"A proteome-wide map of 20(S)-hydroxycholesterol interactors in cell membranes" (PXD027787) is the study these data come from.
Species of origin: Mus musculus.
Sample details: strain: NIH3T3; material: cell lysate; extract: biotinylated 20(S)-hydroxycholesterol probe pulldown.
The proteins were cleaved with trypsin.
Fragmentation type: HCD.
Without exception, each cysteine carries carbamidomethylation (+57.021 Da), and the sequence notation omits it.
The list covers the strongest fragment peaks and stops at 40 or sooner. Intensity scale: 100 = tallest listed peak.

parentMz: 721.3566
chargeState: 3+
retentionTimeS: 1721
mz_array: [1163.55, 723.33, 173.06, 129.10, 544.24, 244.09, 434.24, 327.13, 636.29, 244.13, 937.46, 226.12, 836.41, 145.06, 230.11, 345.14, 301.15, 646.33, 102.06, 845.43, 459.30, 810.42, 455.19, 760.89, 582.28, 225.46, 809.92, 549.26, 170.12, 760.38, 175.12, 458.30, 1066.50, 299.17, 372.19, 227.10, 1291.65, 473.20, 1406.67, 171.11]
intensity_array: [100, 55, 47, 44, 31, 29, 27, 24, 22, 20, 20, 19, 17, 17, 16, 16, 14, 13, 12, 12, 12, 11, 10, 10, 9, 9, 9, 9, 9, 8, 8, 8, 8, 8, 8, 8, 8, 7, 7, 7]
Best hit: [Carbamyl]-EATQAVLDKPETLSSDASTR (90%)
Chemical formula: C88H148N26O37
Mass error: -0.9 ppm
Explained intensity: 86%
Backbone bonds with an ion: 17 of 19
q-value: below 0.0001
From protein: Very long-chain specific acyl-CoA dehydrogenase, mitochondrial (Acadvl, P50544)
Position in protein: 44-63
Precursor neutral mass: 2161.048 Da
Residues the ladder does not order: A17-T19
Marked peaks: 175.12 y(1), 434.24 y(4), 549.26 y(5), 636.29 y(6), 723.33 y(7), 836.41 y(8), 937.46 y(9), 1066.50 y(10), 1163.55 y(11), 582.28 y(11)²⁺, 1291.65 y(12), 646.33 y(12)²⁺, 1406.67 y(13), 760.38 y(14)²⁺, 809.92 y(15)²⁺, 845.43 y(16)²⁺, 173.06 b(1), 244.09 b(2), 345.14 b(3), 473.20 b(4), 544.24 b(5), 327.13 b(3)-H2O, 455.19 b(4)-H2O, 145.06 a(1), 171.11 int AV, 227.10 int PE, 230.11 int TQ, 244.13 int DK, 299.17 int QAV, 301.15 int ATQ, 372.19 int ATQA, 102.06 imm E, 760.89 y(14)²⁺+i, 810.42 y(15)²⁺+i